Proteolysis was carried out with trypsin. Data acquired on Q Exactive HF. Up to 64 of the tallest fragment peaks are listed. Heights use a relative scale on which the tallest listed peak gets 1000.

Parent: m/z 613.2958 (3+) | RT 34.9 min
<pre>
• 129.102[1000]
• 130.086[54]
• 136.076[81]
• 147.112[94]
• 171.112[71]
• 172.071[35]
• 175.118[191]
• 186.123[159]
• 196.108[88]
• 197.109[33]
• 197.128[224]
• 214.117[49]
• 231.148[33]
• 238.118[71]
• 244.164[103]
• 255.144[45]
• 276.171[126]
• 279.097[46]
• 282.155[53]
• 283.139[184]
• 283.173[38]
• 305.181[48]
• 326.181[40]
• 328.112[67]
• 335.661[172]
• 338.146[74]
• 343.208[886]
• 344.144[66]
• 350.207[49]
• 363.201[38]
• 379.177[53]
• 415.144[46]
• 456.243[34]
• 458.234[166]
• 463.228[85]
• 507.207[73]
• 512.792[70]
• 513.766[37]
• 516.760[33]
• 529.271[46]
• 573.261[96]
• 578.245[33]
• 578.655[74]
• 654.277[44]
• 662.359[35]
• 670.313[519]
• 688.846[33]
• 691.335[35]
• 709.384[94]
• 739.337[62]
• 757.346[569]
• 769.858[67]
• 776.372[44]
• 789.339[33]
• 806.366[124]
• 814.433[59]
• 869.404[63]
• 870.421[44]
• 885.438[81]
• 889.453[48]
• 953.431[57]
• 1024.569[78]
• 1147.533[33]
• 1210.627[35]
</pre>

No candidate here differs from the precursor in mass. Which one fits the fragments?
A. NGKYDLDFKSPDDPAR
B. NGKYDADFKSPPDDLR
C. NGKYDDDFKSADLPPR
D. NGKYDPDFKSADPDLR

A, that is, NGKYDLDFKSPDDPAR. The number of matched b and y ions is 17 for A, 4 for B, 4 for C and 4 for D.

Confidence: 99%
Ion assignments:
- 175.12: y1 +R
- 343.21: y3 +PA
- 458.23: y4 +D
- 573.26: y5 +D
- 670.31: y6 +P
- 335.66: y6^2+
- 757.35: y7 +S
- 379.18: y7^2+
- 885.44: y8 +K
- 516.76: y9^2+ +F
- 1147.53: y10 +D
- 769.86: y13^2+ +YDL
- 172.07: b2 +NG
- 463.23: b4 +KY
- 691.34: b6 +DL
- 806.37: b7 +D
- 953.43: b8 +F
- 326.18: y3-17
- 739.34: y7-18
- 282.16: b3-18
- 283.14: b3-17
- 789.34: b7-17
- 186.12: internal GK
- 276.17: internal FK
- 279.10: internal YD
- 328.11: internal PDD
- 344.14: internal DLD
- 363.20: internal FKS
- 415.14: internal SPDD
- 507.21: internal YDLD
- 136.08: imm. Y